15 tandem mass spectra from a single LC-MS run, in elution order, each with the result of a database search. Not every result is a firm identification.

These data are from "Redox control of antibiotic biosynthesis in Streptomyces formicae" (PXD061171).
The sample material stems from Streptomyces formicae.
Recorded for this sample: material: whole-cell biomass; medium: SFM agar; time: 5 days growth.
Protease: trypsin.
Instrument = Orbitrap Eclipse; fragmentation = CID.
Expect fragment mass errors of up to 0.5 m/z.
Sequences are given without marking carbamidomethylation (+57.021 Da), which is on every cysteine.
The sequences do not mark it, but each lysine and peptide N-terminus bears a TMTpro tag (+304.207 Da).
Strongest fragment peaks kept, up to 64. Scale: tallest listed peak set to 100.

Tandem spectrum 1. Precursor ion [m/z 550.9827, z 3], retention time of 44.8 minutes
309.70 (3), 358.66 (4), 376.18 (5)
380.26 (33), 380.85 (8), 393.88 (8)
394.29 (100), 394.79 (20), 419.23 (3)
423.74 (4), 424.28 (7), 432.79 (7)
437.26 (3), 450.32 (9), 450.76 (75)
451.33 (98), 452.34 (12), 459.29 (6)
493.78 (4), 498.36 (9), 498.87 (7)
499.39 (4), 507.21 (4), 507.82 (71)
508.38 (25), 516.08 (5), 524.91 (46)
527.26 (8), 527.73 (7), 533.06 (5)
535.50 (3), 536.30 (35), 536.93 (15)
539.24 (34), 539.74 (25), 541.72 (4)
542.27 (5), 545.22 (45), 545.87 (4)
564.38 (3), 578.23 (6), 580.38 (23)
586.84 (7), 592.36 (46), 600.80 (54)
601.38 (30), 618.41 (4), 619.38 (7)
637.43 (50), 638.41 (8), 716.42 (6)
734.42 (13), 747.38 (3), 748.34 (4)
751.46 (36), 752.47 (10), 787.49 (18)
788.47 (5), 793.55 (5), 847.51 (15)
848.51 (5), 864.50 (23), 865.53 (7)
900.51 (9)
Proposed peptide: ADQGLQPGQ[+0.9840]K
Confidence: 98%
Measured neutral mass: 1649.926 Da
Fragment ions: b1+ 376.18, b6-H2O++ 450.32, y1+ 451.33, y1+ isotope 452.34, b7++ 507.82, b8++ 536.30, p-H2O+++ 545.22, y2+ 580.38, b9++ 600.80, y3+ 637.43, y4+ 734.42, b6-NH3+ 900.51

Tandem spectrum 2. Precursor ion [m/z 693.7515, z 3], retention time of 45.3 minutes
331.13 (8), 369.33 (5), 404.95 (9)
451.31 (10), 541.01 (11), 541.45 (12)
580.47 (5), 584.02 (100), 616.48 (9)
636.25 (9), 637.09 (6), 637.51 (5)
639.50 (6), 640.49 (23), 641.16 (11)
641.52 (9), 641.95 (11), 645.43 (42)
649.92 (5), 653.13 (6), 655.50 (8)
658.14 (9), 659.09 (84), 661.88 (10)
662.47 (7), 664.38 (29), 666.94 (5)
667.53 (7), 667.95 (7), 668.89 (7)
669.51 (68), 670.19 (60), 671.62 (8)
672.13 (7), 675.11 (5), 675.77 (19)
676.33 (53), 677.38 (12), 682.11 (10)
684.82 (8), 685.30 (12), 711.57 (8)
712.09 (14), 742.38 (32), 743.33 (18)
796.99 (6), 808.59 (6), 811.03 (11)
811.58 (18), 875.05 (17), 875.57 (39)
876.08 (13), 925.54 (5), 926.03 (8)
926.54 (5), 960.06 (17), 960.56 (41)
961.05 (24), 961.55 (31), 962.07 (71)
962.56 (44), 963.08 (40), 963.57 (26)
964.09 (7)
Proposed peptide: KAPKPGEQPSGA
Confidence: 35%
Measured neutral mass: 2078.233 Da
Fragment ions: y4+ 331.13, b1++ 369.33, b2++ 404.95, b8+++ 584.02, y10++ 636.25, y7+ or b10+++ 645.43, b11+++ 664.38, b4++ 669.51, y11++ 672.13, y8+ 742.38, y8+ isotope 743.33, b2+ 808.59, b7++ 811.03, b8++ 875.05

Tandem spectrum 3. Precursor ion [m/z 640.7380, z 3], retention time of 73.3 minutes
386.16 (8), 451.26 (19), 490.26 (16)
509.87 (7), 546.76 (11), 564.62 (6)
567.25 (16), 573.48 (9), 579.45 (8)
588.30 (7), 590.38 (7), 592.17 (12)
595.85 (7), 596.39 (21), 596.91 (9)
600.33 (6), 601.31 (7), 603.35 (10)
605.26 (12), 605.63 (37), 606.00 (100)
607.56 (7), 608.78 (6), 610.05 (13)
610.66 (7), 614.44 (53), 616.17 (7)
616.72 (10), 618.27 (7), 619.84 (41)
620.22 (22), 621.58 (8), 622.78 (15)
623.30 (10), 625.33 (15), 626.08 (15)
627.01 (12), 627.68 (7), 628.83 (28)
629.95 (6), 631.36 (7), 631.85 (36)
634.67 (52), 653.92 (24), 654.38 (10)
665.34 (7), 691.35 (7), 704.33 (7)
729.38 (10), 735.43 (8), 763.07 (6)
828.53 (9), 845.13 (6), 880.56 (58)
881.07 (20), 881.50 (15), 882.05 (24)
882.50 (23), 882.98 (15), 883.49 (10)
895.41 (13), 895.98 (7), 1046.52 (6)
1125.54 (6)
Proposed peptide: KLELVDYK
Confidence: 99%
Measured neutral mass: 1919.192 Da
Fragment ions: y1+ 451.26, b3++ 490.26, b4++ 546.76, y7++ 592.17, b5++ or y2-H2O+ 596.39, y2+ 614.44, p-H2O+++ 634.67, b6++ 653.92, y3+ 729.38, b7++ 735.43, y4+ 828.53

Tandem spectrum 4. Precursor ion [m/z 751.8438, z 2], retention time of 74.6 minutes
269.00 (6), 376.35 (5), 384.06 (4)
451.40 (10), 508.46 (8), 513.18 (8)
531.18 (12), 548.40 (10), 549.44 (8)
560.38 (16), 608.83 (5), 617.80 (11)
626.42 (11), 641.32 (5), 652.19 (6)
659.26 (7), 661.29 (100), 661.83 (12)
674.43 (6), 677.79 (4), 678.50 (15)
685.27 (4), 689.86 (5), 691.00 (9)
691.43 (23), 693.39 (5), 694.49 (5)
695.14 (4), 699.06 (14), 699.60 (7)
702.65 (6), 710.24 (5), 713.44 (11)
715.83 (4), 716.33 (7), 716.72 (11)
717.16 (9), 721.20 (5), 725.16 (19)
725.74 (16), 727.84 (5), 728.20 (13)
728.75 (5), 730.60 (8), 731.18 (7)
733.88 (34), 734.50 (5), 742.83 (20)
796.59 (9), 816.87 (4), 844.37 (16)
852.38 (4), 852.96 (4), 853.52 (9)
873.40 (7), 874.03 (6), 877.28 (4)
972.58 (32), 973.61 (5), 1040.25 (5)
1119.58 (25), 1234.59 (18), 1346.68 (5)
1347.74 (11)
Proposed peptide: ASYSMQFDSY
Confidence: 99%
Measured neutral mass: 1501.673 Da
Fragment ions: y2+ 269.00, b1+ 376.35, y3+ 384.06, y4-H2O+ 513.18, y4+ 531.18, b3+ 626.42, y5-H2O+ 641.32, y5+ 659.26, a4+ 685.27, b4+ 713.44, p-H2O++ 742.83, b5+ 844.37, y7+ 877.28, b6+ 972.58, b6+ isotope 973.61, b7+ 1119.58, b8+ 1234.59

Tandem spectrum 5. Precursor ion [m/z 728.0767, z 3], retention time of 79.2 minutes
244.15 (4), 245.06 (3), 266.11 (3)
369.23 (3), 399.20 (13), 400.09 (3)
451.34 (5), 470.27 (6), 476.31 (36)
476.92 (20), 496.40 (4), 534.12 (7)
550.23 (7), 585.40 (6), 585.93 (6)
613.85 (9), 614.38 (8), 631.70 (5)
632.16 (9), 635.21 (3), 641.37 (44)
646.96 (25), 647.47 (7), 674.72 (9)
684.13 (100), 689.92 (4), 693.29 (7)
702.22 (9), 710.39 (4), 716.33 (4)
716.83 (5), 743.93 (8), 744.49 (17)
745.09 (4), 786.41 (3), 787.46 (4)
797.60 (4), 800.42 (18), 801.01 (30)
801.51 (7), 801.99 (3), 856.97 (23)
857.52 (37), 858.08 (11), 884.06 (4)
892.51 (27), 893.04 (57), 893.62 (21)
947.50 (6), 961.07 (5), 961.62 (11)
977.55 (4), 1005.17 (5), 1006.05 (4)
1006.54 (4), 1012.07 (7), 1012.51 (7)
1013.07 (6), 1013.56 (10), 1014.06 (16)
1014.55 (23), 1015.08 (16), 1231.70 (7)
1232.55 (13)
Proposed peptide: KVDFAGPYLLAHQD
Confidence: 99%
Measured neutral mass: 2181.208 Da
Fragment ions: y2-H2O+ 244.15, b1++ 369.23, y3+ 399.20, y3+ isotope 400.09, y4+ 470.27, b3++ 476.31, b5++ 585.40, b6++ 613.85, b12+++ 641.37, b13+++ 684.13, b8++ 743.93, b9++ 800.42, b10++ 856.97, b11++ 892.51, b12++ 961.07, y9+ 1013.56, y11+ 1231.70

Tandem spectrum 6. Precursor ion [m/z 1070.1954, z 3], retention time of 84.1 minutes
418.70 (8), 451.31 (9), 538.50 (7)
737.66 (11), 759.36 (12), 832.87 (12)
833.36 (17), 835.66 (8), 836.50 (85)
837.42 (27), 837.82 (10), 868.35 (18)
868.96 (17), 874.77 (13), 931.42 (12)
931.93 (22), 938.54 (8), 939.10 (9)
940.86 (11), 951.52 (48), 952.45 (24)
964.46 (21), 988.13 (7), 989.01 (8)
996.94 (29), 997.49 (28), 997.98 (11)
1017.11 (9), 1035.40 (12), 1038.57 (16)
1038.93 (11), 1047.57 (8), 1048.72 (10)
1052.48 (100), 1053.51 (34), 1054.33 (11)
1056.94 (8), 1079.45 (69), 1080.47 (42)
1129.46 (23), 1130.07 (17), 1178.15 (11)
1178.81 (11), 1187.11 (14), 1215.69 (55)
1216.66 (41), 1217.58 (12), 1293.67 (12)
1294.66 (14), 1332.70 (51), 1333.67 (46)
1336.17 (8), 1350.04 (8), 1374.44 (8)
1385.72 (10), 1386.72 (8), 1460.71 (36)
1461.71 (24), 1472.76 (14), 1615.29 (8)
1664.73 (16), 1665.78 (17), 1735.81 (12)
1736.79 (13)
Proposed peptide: GGGPFDEDPGVQGFASGLYTDPNSSK with an M+1 precursor
Confidence: 80%
Measured neutral mass: 3207.564 Da (M+1 peak)
Fragment ions: y1+ 451.31, y2+ 538.50, b13++ 759.36, b14++ 833.36, y5+ 836.50, y5+ isotope 837.42, b15++ 868.35, y14++ 874.77, b17-H2O++ 931.42, y15++ 938.54, b17++ 940.86, y6+ 951.52, y6+ isotope 952.45, b7+ 964.46, b18++ 996.94, y7+ 1052.48, y7+ isotope 1053.51, b8+ 1079.45, b8+ isotope 1080.47, b20++ 1129.46, y8+ 1215.69, y8+ isotope 1216.66, b11+ 1332.70, b11+ isotope 1333.67, y10+ 1385.72, y10+ isotope 1386.72, b12+ 1460.71, b12+ isotope 1461.71, y11+ 1472.76, b14+ 1664.73, b14+ isotope 1665.78, b15+ 1735.81, b15+ isotope 1736.79

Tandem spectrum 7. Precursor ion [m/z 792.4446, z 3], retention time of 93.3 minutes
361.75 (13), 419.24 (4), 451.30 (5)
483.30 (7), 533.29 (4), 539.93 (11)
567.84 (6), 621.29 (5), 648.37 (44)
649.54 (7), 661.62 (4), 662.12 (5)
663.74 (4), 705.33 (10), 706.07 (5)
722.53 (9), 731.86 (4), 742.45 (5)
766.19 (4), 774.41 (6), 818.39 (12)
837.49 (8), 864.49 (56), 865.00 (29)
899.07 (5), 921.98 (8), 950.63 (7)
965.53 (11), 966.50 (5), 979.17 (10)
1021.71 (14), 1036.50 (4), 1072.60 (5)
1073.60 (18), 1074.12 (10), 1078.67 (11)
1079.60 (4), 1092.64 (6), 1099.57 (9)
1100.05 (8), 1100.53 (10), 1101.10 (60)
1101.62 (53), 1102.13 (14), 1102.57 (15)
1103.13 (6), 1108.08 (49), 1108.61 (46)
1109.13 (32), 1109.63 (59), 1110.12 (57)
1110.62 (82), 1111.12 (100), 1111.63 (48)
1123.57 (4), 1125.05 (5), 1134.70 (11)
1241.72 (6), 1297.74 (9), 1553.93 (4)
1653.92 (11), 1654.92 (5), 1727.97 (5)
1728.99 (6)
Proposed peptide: NNN[+0.9840]GLFLYLALDKDR
Confidence: 98%
Measured neutral mass: 2374.312 Da
Fragment ions: y3++ 361.75, b1+ 419.24, b6++ 483.30, b2+ 533.29, b7++ 539.93, y7++ 567.84, b8++ 621.29, b3+ 648.37, b4+ 705.33, y9++ 706.07, y3+ 722.53, b5+ 818.39, y4+ 837.49, y12++ 864.49, y13++ 921.98, y5+ 950.63, b6+ 965.53, b6+ isotope 966.50, y14++ 979.17, y6+ 1021.71, b7+ 1078.67, b7+ isotope 1079.60, b14++ 1101.10, y7+ 1134.70, b8+ 1241.72, y8+ 1297.74, b12+ 1653.92, b12+ isotope 1654.92, y12+ 1727.97, y12+ isotope 1728.99

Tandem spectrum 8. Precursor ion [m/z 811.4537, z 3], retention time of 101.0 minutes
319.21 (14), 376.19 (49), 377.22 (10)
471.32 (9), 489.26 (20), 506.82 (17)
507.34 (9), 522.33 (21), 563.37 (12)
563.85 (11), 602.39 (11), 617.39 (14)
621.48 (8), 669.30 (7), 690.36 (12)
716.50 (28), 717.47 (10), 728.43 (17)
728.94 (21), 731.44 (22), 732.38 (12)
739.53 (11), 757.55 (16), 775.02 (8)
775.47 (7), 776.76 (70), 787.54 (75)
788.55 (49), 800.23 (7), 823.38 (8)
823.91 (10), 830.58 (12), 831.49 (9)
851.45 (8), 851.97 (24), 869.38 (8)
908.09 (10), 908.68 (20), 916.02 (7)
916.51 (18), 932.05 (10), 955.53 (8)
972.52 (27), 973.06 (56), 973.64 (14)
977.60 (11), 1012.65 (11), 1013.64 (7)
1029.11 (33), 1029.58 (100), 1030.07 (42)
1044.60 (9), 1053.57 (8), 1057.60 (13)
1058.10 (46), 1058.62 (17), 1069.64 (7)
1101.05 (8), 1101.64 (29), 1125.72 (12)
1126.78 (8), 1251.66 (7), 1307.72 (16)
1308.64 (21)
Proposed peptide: GVGVVAPGAIGSDAFVELLGSGR
Confidence: 99%
Measured neutral mass: 2431.339 Da
Fragment ions: y3+ 319.21, y4+ 376.19, y4+ isotope 377.22, y5-H2O+ or b8++ 471.32, y5+ 489.26, y6+ 602.39, b4+ 617.39, b5+ 716.50, b5+ isotope 717.47, b14++ 728.43, y7+ 731.44, y7+ isotope 732.38, y16++ 775.02, b6+ 787.54, b6+ isotope 788.55, y17++ 823.91, y8+ 830.58, b16++ 851.97, y19++ 908.68, b17++ 916.02, b18++ 972.52, y9+ 977.60, b9+ 1012.65, b9+ isotope 1013.64, b19++ 1029.11, b20++ 1057.60, b21++ 1101.05, b10+ 1125.72, b10+ isotope 1126.78, y13+ 1307.72

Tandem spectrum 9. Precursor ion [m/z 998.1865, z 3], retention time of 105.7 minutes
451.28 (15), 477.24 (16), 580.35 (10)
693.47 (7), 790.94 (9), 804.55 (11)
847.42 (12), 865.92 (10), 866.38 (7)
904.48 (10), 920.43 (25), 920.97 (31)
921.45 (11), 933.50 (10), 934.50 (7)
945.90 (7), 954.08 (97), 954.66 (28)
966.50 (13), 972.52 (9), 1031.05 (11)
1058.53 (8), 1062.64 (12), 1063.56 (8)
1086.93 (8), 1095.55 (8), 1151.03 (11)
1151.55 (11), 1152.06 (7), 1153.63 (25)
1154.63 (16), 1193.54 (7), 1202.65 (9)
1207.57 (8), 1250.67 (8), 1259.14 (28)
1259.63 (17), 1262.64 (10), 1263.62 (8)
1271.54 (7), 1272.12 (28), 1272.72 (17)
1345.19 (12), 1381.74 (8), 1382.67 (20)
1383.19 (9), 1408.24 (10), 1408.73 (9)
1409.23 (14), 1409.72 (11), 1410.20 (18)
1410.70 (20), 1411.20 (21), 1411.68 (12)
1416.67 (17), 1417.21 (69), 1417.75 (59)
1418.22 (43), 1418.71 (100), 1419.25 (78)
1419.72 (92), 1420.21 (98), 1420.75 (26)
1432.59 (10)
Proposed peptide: GDITLEEAEQALQDFQGQLEK plus a sodium ion in place of a proton (+21.982 Da), site not determined
Confidence: 90%
Measured neutral mass: 2991.538 Da
Fragment ions: y1+ 451.28, b2+ 477.24, y2+ 580.35, y3+ 693.47, b5+ 804.55, y12++ 865.92, b14++ 920.43, b6+ 933.50, b6+ isotope 934.50, b7+ 1062.64, b7+ isotope 1063.56, y17++ 1151.55, y7+ 1153.63, y7+ isotope 1154.63, b19++ 1207.57, y19++ 1259.14, b9+ 1262.64, b9+ isotope 1263.62, b20++ 1271.54, y9+ 1418.71

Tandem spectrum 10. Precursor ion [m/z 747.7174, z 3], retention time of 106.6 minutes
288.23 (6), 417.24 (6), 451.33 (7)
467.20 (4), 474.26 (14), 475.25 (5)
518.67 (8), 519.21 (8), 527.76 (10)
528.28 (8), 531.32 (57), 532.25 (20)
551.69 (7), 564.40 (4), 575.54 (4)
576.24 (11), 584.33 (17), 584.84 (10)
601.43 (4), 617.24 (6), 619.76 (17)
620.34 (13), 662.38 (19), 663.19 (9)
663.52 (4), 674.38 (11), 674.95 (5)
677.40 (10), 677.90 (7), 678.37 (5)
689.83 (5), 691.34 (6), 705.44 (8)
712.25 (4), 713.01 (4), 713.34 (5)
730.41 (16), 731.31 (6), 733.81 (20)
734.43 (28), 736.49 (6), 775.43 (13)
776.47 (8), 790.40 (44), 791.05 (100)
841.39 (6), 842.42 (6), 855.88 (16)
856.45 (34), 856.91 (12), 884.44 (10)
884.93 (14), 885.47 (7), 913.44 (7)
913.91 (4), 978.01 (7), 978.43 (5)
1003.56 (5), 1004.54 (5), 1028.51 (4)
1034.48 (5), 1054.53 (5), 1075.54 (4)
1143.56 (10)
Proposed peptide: FDAEDTALADLIMGGELR
Confidence: 90%
Measured neutral mass: 2240.130 Da
Fragment ions: y2+ 288.23, y3+ 417.24, y4+ 474.26, y4+ isotope 475.25, y5+ 531.32, y5+ isotope 532.25, b9++ 619.76, y6+ 662.38, y6+ isotope 663.19, b10++ 677.40, b11++ 733.81, y7+ 775.43, y7+ isotope 776.47, b12++ 790.40, b13++ 855.88, b14++ 884.93, y9+ 1003.56, b7+ 1054.53

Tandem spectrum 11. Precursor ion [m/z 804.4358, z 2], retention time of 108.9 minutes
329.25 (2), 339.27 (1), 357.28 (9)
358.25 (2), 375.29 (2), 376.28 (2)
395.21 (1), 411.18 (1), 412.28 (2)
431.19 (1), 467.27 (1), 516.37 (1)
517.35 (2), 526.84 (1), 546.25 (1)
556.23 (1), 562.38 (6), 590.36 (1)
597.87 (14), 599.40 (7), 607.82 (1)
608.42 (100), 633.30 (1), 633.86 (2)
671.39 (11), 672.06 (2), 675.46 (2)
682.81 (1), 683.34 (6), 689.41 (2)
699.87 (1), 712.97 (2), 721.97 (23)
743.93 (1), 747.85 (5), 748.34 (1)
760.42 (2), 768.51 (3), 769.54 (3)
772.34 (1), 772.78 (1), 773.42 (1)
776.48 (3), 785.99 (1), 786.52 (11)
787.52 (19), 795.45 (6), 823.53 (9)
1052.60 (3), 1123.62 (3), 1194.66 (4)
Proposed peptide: TEAYLGLAAFTF
Confidence: 90%
Measured neutral mass: 1606.857 Da
Fragment ions: b2-H2O+ 517.35, p-H2O++ 795.45, b7+ 1052.60, b8+ 1123.62, b9+ 1194.66

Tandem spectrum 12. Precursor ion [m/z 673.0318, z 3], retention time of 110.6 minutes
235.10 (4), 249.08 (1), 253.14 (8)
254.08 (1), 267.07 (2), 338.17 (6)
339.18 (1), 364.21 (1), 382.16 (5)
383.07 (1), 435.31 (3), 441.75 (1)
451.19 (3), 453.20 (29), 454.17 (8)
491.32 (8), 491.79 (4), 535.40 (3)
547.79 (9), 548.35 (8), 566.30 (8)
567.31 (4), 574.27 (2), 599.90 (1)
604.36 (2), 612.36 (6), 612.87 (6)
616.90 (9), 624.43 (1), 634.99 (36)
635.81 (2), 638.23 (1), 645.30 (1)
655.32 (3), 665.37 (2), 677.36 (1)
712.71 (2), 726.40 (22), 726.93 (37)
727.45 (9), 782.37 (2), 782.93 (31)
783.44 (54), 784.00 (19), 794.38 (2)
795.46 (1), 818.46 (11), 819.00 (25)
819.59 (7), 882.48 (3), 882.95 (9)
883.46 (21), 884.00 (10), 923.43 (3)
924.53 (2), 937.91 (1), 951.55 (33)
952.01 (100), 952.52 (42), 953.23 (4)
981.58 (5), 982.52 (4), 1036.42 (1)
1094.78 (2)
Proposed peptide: TVVYDVLEEVIAEHP
Confidence: 90%
Measured neutral mass: 2016.074 Da
Fragment ions: y2-H2O+ 235.10, y2+ 253.14, y3+ 382.16, y3+ isotope 383.07, y4-H2O+ 435.31, y4+ 453.20, y4+ isotope 454.17, b7++ 547.79, y5+ 566.30, b8++ 612.36, y11-H2O++ 616.90, y6+ 665.37, b10++ 726.40, b11++ 783.44, y7+ 794.38, y7+ isotope 795.46, b12++ 818.46, b5+ 882.48, b13++ 883.46, y8+ 923.43, y8+ isotope 924.53, b14++ 951.55, b6+ 981.58, b7+ 1094.78

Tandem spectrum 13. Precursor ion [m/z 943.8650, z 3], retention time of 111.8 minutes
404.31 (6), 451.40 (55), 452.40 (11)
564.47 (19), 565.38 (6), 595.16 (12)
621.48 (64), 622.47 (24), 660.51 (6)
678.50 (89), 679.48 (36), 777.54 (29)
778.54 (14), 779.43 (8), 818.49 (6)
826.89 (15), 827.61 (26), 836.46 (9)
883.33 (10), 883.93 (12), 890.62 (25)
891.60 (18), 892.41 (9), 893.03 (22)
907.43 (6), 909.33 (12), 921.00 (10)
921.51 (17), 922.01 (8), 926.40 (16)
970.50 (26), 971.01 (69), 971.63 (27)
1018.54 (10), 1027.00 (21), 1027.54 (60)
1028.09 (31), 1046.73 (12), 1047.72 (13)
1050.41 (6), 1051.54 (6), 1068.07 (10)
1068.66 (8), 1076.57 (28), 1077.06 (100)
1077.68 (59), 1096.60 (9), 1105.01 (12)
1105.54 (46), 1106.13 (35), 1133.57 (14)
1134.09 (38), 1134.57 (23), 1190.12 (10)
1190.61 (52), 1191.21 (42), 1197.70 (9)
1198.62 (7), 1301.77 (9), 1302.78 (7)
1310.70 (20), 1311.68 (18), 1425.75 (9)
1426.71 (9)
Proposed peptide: VDMEGVDFLDSTGLGVLVGGLK
Confidence: 90%
Measured neutral mass: 2828.573 Da
Fragment ions: b1+ 404.31, y1+ 451.40, y1+ isotope 452.40, y2+ 564.47, y2+ isotope 565.38, y3+ 621.48, y3+ isotope 622.47, y4-H2O+ 660.51, y4+ 678.50, y4+ isotope 679.48, y5+ 777.54, y5+ isotope 778.54, b4+ 779.43, b5-H2O+ 818.49, b13-H2O++ 826.89, b5+ 836.46, y6+ 890.62, y6+ isotope 891.60, b15++ 921.00, b16++ 970.50, y7-H2O+ 971.63, b17++ 1027.00, y8+ 1046.73, b7+ 1050.41, b18++ 1077.06, b19++ 1105.54, b20++ 1133.57, b21++ 1190.61, b8+ 1197.70, b8+ isotope 1198.62, b9+ 1310.70, b9+ isotope 1311.68, b10+ 1425.75, b10+ isotope 1426.71

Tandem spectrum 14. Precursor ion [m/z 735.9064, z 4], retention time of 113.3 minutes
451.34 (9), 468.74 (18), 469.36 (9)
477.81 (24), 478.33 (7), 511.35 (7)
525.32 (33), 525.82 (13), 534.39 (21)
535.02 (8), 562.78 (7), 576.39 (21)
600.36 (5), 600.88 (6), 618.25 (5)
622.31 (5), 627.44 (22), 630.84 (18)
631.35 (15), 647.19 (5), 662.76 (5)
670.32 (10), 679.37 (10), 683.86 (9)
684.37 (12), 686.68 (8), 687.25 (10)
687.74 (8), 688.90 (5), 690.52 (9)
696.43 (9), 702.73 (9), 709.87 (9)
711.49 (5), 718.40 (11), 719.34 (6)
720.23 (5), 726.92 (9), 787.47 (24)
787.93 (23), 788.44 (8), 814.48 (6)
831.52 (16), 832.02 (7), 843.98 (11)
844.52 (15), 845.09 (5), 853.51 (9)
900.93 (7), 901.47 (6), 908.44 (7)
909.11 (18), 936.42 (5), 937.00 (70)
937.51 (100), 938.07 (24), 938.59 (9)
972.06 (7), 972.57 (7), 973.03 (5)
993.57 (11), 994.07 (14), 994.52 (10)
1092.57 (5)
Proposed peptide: ATVYNTLGELVTLGEVLEVSTDRR with an M+1 precursor
Confidence: 90%
Measured neutral mass: 2939.596 Da (M+1 peak)
Fragment ions: y14+++ 525.32, b3+ 576.39, y11++ 630.84, y12++ 687.25, y14++ 787.47, b13-H2O++ 831.52, y15++ 843.98, b5+ 853.51, y16++ 908.44, b6-H2O+ 936.42, y17++ 937.00, y18++ 993.57

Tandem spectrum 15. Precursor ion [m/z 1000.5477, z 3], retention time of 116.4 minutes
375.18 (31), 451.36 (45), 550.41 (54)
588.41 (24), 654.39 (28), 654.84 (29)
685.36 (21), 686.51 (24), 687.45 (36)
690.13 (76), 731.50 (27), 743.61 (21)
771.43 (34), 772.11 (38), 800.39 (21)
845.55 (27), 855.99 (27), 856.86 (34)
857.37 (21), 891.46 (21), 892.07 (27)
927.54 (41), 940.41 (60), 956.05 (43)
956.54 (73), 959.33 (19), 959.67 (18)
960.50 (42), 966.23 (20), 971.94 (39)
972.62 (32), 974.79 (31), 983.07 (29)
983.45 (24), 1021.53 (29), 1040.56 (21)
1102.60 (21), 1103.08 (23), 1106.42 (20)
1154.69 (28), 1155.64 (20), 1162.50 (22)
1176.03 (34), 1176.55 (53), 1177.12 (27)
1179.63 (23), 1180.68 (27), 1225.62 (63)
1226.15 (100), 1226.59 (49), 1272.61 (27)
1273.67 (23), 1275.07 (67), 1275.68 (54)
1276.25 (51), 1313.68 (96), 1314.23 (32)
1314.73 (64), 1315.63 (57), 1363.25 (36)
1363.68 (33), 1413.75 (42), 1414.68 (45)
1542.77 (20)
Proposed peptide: ITAGLFDTLAAYSVDVVDIEQVVTR
Confidence: 90%
Measured neutral mass: 2998.621 Da
Fragment ions: y3+ 375.18, b10++ 654.39, y12++ 686.51, y6+ 731.50, b12++ 771.43, y8+ 959.33, b16++ 971.94, b17++ 1021.53, y9-H2O+ 1040.56, y11+ 1272.61, y11+ isotope 1273.67, b22++ 1313.68, b24++ 1413.75